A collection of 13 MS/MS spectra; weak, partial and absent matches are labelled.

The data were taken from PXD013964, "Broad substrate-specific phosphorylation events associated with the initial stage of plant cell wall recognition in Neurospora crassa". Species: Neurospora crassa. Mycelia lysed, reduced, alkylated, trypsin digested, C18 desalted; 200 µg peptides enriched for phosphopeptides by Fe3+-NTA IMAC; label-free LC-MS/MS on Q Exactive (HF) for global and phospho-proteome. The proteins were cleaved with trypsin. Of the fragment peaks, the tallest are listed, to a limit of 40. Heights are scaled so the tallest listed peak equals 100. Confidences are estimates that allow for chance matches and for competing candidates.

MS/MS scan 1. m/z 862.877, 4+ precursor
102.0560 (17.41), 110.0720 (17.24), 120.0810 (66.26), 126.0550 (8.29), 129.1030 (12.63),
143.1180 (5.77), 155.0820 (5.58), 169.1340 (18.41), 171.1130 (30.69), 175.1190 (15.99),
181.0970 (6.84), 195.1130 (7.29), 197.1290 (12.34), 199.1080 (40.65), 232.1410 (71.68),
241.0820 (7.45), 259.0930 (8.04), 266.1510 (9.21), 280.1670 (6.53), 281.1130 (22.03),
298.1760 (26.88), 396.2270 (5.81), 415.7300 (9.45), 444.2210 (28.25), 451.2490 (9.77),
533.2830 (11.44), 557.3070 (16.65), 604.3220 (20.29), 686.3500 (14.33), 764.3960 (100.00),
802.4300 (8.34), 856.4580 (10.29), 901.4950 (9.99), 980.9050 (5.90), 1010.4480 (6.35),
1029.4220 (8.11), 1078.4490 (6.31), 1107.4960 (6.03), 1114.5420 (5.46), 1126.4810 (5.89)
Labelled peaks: nothing assigned
Peptide candidates: unassigned

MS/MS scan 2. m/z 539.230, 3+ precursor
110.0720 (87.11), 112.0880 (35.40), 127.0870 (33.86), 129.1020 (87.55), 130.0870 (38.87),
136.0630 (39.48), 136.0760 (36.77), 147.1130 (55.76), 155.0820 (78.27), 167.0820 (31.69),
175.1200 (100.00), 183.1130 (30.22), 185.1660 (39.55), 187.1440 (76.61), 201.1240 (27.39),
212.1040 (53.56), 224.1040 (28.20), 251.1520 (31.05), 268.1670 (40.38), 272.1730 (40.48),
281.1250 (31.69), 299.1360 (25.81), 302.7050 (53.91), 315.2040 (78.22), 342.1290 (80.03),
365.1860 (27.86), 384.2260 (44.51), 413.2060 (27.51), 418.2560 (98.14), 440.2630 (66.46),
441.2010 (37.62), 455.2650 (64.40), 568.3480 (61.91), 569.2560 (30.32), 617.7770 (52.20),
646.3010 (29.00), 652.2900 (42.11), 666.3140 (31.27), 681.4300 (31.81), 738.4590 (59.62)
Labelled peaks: nothing assigned
Peptide candidates: not identified

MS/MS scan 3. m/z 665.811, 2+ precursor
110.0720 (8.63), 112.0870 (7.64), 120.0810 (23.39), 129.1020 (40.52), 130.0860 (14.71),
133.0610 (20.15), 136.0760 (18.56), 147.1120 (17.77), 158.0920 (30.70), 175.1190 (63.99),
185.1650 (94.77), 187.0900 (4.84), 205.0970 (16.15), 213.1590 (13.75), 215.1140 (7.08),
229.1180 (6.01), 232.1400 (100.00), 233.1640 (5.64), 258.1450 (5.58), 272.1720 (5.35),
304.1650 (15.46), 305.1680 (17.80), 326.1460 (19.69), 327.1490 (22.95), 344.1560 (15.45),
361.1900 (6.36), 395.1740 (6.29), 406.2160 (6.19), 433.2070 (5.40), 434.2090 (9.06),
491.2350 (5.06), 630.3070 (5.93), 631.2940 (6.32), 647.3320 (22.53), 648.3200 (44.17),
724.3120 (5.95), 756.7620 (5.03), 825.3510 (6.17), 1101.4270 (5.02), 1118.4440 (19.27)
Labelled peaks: nothing assigned
Peptide candidates: not identified

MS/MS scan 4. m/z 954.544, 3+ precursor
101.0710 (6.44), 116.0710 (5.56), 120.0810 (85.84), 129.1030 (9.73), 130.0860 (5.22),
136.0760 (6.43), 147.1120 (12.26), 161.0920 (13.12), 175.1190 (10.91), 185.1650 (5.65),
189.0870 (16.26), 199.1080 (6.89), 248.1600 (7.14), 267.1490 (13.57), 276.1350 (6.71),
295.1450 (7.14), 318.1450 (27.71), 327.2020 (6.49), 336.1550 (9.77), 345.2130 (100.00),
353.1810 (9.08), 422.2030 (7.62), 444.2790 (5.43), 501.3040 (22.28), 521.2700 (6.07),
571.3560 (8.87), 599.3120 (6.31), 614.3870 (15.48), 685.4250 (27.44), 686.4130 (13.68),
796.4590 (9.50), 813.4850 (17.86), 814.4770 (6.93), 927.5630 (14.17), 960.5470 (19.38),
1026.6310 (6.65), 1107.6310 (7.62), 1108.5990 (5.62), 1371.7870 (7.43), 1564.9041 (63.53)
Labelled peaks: nothing assigned
Peptide candidates: unknown

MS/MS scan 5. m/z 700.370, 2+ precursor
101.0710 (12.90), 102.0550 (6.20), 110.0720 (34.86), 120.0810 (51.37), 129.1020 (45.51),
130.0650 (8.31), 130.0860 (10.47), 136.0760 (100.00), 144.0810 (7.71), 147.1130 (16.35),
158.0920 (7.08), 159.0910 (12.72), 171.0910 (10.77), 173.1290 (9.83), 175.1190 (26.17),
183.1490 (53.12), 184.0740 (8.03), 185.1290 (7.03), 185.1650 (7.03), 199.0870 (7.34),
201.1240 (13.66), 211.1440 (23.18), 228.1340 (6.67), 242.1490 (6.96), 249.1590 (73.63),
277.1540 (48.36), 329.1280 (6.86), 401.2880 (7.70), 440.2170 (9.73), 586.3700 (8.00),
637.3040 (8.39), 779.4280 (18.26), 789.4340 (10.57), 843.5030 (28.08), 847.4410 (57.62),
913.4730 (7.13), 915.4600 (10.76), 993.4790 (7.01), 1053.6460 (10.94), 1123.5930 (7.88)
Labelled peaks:
ion	m/z
y_1+	175.1190
y_6+	637.3040
y_8+	847.4410
y_10+	1123.5930
b_2+	277.1540
b_3+	440.2170
y_1-NH3+	158.0920
a_2+	249.1590
internal IP-CO	183.1490
internal IP	211.1440
internal LGG	228.1340
imm. F	120.0810
imm. Y	136.0760
Peptide candidates:
  YIYIPLGGSNFR, probability 80%

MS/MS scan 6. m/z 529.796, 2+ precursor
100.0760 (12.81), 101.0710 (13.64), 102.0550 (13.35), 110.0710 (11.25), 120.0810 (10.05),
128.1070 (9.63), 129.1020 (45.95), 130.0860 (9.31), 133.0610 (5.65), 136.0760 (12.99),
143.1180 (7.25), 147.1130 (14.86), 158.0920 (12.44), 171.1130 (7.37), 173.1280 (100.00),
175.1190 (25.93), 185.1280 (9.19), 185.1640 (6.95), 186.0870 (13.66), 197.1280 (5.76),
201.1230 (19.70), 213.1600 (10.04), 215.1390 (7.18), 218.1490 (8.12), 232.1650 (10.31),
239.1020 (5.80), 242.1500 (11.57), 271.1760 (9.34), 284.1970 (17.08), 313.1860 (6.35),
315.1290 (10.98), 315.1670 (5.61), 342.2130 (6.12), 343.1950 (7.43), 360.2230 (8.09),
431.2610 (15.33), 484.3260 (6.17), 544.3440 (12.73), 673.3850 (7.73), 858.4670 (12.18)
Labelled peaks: nothing assigned
Peptide candidates: not identified

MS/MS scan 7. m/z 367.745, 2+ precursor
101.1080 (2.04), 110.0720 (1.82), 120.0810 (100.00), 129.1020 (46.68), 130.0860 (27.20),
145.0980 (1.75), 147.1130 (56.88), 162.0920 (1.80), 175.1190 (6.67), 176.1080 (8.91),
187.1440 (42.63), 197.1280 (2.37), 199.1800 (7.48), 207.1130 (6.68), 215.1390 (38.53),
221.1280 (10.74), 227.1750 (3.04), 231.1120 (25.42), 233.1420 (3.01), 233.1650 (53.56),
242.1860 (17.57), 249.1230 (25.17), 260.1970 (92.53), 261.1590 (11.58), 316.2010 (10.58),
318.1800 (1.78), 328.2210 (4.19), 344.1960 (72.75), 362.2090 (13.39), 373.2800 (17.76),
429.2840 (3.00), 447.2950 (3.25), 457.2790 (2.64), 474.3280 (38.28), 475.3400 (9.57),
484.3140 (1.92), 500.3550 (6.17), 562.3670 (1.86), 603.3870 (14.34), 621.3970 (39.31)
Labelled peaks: nothing assigned
Peptide candidates: no reliable match

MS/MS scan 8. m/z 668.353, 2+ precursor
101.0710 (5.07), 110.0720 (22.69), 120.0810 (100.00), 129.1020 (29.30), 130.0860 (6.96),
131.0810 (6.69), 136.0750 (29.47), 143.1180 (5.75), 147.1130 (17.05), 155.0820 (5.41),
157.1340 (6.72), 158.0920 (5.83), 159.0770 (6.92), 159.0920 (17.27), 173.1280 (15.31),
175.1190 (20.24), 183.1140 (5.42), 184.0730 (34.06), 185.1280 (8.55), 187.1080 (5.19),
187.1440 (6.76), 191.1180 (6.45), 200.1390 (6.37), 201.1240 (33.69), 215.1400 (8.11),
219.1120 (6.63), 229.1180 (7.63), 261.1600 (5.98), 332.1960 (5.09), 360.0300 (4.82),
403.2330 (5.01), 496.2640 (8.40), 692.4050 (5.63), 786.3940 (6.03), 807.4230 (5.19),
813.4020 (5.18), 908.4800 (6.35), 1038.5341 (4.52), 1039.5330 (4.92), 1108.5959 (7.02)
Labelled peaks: nothing assigned
Peptide candidates: no peptide assigned

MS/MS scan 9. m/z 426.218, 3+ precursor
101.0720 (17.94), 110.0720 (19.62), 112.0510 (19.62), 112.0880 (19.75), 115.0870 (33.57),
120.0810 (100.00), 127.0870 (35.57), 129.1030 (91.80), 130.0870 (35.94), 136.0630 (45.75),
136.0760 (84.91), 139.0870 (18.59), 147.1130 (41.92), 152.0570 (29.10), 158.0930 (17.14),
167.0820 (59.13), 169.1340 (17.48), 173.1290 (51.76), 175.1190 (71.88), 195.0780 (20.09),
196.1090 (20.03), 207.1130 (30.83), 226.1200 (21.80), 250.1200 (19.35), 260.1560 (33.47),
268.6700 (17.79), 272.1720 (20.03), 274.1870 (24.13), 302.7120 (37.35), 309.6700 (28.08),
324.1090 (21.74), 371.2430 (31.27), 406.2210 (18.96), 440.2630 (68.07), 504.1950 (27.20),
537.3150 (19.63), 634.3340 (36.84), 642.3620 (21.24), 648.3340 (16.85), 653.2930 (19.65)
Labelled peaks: nothing assigned
Peptide candidates: unknown

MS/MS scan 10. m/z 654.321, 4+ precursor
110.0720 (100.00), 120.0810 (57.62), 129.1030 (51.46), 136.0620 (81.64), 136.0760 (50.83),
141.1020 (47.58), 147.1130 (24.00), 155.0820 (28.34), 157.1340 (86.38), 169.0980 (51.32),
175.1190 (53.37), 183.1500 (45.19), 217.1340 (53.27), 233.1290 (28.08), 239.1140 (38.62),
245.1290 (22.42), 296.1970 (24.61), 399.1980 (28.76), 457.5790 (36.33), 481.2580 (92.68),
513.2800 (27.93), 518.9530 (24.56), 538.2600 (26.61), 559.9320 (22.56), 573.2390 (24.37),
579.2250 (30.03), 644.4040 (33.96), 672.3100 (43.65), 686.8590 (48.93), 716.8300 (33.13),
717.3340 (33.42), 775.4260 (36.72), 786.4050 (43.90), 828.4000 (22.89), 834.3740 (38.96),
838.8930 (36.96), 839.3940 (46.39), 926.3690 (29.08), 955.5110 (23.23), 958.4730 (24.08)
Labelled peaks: nothing assigned
Peptide candidates: unidentified

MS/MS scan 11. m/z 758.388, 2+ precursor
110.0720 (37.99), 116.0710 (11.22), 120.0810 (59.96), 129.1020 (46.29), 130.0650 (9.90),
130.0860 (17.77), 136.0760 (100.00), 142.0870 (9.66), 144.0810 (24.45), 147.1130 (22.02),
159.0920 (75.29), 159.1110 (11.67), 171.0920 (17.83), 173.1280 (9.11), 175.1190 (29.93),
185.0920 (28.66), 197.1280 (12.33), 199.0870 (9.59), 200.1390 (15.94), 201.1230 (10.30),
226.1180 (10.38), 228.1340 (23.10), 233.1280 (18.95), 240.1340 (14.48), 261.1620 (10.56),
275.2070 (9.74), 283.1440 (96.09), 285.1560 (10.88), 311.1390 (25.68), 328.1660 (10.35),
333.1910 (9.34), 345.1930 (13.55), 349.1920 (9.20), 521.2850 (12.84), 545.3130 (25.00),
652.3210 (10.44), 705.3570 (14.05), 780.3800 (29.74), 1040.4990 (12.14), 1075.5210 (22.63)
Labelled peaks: nothing assigned
Peptide candidates: not identified

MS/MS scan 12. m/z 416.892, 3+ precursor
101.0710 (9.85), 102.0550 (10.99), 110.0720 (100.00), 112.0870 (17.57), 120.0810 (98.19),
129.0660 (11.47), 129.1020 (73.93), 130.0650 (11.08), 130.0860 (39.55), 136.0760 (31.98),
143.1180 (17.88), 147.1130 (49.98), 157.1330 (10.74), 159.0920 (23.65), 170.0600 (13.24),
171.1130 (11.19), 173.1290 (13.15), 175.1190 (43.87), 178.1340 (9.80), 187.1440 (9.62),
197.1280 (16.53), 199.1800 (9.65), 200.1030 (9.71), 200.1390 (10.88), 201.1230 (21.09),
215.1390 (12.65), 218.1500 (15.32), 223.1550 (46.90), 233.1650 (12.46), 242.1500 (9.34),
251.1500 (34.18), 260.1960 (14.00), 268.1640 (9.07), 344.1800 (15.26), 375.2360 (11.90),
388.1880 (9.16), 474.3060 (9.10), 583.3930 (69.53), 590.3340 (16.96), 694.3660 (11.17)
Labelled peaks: nothing assigned
Peptide candidates: not identified

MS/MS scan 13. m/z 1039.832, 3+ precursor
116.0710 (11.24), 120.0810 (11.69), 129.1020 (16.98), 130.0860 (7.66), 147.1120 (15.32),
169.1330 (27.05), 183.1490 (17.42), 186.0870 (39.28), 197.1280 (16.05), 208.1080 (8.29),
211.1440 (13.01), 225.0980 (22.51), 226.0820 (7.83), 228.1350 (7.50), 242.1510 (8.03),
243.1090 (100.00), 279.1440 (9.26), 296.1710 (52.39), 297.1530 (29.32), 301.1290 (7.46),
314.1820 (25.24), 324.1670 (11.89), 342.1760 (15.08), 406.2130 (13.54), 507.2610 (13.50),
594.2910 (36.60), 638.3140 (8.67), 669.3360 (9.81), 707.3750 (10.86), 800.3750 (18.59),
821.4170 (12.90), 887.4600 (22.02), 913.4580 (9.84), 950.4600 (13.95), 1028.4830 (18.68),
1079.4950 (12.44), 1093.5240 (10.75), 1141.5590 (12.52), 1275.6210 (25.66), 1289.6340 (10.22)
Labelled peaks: nothing assigned
Peptide candidates: unassigned